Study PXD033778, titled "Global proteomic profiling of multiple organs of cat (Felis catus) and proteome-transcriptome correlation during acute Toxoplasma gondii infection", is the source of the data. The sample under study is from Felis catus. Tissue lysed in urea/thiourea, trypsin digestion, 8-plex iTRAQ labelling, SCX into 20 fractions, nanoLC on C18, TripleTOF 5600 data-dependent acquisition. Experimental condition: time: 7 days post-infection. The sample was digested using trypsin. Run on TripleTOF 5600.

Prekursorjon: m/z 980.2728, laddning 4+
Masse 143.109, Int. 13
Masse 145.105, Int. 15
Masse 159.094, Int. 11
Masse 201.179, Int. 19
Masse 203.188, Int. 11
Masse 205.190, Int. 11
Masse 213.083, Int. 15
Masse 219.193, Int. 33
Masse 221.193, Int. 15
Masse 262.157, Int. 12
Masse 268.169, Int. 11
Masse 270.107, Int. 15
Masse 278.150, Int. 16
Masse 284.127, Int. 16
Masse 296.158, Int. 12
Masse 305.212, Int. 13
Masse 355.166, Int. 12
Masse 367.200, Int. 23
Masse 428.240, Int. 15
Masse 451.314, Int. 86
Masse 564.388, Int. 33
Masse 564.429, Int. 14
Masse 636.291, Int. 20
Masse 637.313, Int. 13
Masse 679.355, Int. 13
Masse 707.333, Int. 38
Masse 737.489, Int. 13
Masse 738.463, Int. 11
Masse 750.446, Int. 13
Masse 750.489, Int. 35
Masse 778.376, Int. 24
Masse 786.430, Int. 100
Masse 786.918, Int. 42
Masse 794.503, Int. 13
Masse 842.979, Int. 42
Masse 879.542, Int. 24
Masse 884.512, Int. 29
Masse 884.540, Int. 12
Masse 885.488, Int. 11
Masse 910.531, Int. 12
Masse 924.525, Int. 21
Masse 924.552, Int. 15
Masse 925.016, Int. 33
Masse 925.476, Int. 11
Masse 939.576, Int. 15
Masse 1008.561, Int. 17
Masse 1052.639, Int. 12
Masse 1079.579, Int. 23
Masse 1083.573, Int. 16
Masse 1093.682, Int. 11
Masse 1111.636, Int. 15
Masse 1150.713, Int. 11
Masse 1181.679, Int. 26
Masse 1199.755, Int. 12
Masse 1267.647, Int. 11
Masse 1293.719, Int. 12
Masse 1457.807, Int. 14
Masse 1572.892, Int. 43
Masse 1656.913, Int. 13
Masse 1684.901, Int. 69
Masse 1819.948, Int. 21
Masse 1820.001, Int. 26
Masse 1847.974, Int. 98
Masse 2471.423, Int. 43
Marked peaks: 159.094 = imm W, 270.107 = int. GPD, 278.150 = int. PPT-H2O, 296.158 = int. PPT, 305.212 = whole tag, 451.314 = y1, 564.388 = y2, 750.489 = y3, 786.430 = b8++, 842.979 = b9++, 939.576 = b3, 1008.561 = y5, 1052.639 = b4, 1079.579 = y6, 1293.719 = y8, 1684.901 = b9, 1820.001 = a10, 1847.974 = b10
Candidate peptides:
1) [iTRAQ8plex]-K[iTRAQ8plex]SDLFQEDLYPPTAGPDAALTAEEWLK[iTRAQ8plex] | 90%
Modifications: an iTRAQ 8-plex tag on the N-terminus, an iTRAQ 8-plex tag on K1 and an iTRAQ 8-plex tag on K27 | Formula: C158[13C]21H277N40[15N]3O54 | Calculated mass: 3917.0867 Da | Explained intensity: 43% | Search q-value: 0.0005 | Neutral mass: 3917.062 Da | Order taken from the database: K1-D3, F5-D8, P11-A19, L20-T21